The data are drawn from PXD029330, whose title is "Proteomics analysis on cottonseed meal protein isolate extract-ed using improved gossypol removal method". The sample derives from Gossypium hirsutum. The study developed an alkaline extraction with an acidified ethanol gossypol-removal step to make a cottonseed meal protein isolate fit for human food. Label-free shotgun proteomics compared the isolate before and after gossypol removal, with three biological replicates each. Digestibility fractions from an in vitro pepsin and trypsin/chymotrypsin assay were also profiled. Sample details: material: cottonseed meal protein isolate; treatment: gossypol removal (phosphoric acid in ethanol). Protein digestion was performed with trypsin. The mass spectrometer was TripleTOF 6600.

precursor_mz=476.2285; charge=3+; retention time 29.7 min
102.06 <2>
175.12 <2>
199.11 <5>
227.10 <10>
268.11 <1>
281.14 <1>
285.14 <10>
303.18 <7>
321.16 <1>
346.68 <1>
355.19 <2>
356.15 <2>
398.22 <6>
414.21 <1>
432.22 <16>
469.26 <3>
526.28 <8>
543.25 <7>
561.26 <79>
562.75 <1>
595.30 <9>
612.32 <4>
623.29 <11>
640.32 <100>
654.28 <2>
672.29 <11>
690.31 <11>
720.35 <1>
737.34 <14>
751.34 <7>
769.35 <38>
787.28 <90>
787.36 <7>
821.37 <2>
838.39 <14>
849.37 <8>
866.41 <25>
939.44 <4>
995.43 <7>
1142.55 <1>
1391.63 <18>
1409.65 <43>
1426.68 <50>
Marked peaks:
ion	m/z
imm E	102.06
y_1	175.12
internal PE-CO	199.11
internal PE	227.10
y_4++	281.14
b_2	285.14
y_2	303.18
internal PEE	356.15
b_3	398.22
y_3-H2O	414.21
y_3	432.22
b_4	469.26
b_5	526.28
y_4-H2O	543.25
y_4	561.26
b_10++	562.75
a_6	612.32
b_6-NH3	623.29
b_6	640.32
y_5-H2O	672.29
y_5	690.31
b_7-NH3	720.35
y_6-H2O	769.35
y_6	787.36
b_8	866.41
y_10	1142.55
prec	1426.68
Best match: FHLAGNPEEEQR
Est. probability: 99%
Modifications: none | Elemental formula: C61H91N19O21 | Theoretical neutral mass: 1425.6637 Da | Precursor error: -0.0 ppm | Explained intensity: 65% | Bonds covered: 10 of 11 | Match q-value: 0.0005